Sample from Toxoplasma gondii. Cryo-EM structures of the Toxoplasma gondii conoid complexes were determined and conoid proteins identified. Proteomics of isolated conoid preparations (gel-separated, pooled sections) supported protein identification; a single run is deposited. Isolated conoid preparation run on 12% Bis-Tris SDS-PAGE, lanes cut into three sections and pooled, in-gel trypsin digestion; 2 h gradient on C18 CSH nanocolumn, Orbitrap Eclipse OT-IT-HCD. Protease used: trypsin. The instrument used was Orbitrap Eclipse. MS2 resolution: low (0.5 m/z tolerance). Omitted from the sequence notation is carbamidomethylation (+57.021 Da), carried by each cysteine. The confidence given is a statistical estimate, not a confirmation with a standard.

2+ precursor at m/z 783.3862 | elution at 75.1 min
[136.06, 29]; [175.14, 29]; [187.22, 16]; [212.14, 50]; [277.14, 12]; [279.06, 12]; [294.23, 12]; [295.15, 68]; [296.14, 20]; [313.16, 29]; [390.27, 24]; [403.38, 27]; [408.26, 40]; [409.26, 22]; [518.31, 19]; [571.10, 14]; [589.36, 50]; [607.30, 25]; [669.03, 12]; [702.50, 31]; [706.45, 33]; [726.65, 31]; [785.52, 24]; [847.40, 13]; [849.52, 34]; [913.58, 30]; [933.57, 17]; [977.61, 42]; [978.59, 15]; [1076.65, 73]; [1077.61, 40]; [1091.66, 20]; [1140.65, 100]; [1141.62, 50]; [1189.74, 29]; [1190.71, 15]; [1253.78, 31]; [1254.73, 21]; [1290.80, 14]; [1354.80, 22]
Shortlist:
#1 NPTIYQM[+15.9949]IADLDR (0.99)
PTMs: oxidation on M7
Theoretical neutral mass: 1564.7555 Da
From protein: Centrin-2 (CEN2, A0A125YZN2)
Position in protein: 64-76
Species: Toxoplasma gondii
Neutral mass: 1564.758 Da
Stretches of unproven order: I8-A9, L11-D12
Interpreted peaks: y9 (1140.65); b3-H2O (295.15); y5 or b5 (589.36); y9+i (1141.62); b2 (212.14); y8 (977.61); b4-H2O (408.26); y7 (849.52); y10 (1253.78); y6 (702.50); y12²⁺ (726.65); b3 (313.16); y1 (175.14); imm Y (136.06); y3 (403.38); y11 (1354.80); y10+i (1254.73); y4 (518.31); y8+i (978.59); y9²⁺ (571.10); b7-NH3 (847.40); y11-H2O²⁺ (669.03)